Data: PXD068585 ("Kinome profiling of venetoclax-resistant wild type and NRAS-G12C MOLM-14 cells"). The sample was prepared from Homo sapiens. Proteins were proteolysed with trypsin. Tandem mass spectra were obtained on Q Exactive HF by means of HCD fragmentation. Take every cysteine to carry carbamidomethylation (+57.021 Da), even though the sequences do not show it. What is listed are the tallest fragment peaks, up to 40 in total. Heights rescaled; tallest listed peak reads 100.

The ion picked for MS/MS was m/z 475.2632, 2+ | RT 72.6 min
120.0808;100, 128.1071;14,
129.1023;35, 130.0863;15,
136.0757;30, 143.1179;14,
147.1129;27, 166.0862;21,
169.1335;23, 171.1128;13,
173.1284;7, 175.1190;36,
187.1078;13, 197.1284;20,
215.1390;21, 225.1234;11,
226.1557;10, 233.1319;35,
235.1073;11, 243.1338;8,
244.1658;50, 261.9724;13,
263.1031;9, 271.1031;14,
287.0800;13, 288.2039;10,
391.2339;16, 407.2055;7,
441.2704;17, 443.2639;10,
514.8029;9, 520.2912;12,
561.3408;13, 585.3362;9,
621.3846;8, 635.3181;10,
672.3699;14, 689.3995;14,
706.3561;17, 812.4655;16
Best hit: M[Oxidation]LQGIFPK, confident, 99%
Chemical formula: C44H72N10O11S
Precursor error: +1.7 ppm
Matched intensity: 54%
Bond coverage: 5 of 7
Neutral mass: 948.512 Da
Order taken from the database: M1-L2, G4-I5
Peak labels: 120.0808: immonium F, 129.1023: y1-H2O, 130.0863: y1-NH3, 143.1179: int(GI-CO), 147.1129: y1, 171.1128: int(GI), 197.1284: b2-CH4SO, 226.1557: y2-H2O, 233.1319: a2, 244.1658: y2, 391.2339: y3, 443.2639: parent-CH4SO^2, 561.3408: y5, 672.3699: y6-NH3, 689.3995: y6, 706.3561: b6